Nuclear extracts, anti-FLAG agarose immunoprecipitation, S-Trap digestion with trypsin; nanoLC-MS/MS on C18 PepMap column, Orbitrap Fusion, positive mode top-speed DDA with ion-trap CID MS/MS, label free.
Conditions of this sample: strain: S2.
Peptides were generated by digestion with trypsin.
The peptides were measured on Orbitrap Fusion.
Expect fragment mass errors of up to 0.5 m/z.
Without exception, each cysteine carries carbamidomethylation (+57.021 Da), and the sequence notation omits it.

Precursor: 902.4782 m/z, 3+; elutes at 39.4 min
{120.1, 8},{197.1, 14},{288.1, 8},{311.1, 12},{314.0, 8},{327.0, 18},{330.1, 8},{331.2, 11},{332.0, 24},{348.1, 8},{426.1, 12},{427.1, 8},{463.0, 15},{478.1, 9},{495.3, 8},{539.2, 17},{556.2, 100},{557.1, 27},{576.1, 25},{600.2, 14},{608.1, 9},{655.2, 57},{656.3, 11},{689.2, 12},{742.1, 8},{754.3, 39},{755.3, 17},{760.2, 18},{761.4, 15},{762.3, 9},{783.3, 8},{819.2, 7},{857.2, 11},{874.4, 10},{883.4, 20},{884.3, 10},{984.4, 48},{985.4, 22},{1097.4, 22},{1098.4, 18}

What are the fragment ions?
y2 = 288.1; y5 = 556.2; y6 = 655.2; y7 = 754.3; y8 = 883.4; y9 = 984.4; y10 = 1097.4; b3 = 332.0; b4 = 463.0; b5 = 576.1; b6 = 689.2; b7 = 760.2; b8 = 874.4; y5-NH3 = 539.2; b3-H2O = 314.0; b7-H2O = 742.1; b8-NH3 = 857.2; y5 isotope = 557.1; y8 isotope = 884.3; y9 isotope = 985.4; y10 isotope = 1098.4

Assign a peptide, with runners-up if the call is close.
DTDMILANPVLPNDVLTEVVPGNIR [almost certain]

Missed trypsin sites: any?
It has none.

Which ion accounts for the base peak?
The ion y5 gives the peak at m/z 556.2; it corresponds to the last 5 residues (PGNIR), charge 1+.

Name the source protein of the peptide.
General transcription and DNA repair factor IIH helicase subunit XPD (Xpd-RA, D3DMG9, Drosophila melanogaster), residues 312 to 336 (not unique: other genes encoding it, 1).